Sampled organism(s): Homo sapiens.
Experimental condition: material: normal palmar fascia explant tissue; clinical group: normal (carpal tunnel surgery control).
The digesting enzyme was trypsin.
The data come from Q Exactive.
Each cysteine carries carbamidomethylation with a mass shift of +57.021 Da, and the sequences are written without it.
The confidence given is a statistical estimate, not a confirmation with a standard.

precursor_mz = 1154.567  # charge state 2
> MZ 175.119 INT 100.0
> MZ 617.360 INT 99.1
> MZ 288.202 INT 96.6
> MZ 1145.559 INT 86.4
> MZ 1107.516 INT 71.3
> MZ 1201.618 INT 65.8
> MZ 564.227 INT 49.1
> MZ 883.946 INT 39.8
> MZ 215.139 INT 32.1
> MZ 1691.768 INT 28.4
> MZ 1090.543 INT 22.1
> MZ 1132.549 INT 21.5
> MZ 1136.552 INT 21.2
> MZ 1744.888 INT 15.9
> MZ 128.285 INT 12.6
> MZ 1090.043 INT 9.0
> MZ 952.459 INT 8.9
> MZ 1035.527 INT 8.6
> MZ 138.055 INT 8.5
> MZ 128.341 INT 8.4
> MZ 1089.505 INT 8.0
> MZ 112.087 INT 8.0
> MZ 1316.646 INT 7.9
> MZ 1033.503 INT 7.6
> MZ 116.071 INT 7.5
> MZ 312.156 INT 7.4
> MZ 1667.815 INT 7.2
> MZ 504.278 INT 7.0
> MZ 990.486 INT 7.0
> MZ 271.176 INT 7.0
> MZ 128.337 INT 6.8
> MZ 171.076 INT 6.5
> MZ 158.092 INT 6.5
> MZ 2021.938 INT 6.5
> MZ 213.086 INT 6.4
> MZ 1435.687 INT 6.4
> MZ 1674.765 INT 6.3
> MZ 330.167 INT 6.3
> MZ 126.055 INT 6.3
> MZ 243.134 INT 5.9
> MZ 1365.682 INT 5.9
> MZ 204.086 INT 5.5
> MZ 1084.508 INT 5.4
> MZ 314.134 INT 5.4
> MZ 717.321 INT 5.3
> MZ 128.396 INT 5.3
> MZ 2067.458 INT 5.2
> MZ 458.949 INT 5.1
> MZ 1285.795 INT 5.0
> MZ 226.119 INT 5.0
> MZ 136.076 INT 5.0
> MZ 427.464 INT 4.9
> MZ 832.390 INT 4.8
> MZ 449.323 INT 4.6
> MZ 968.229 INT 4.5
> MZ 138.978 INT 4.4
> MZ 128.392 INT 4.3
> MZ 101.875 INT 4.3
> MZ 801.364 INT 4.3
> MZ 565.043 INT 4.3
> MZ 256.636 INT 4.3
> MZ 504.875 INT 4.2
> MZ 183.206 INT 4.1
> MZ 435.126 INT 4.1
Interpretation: EISPDTTLLDLQNNDISELR with a sodium ion in place of a proton (+21.982 Da); the site is not settled
Chance of being right: 90%
Protein: Biglycan (BGN, P21810); Protein positions: 87-106; Precursor neutral mass: 2307.119 Da
Peaks accounted for: 112.087 = immonium R-NH3, 158.092 = y1-NH3, 175.119 = y1, 215.139 = a2, 243.134 = b2, 271.176 = y2-NH3, 288.202 = y2, 312.156 = b3-H2O, 330.167 = b3, 504.278 = y4, 564.227 = b5, 617.360 = y5, 1033.503 = y18++, 1089.505 = b10-H2O, 1090.043 = y19++, 1090.543 = y19++ isotope, 1107.516 = b10, 1145.559 = parent-H2O++, 1201.618 = y10, 1316.646 = y11, 1691.768 = b15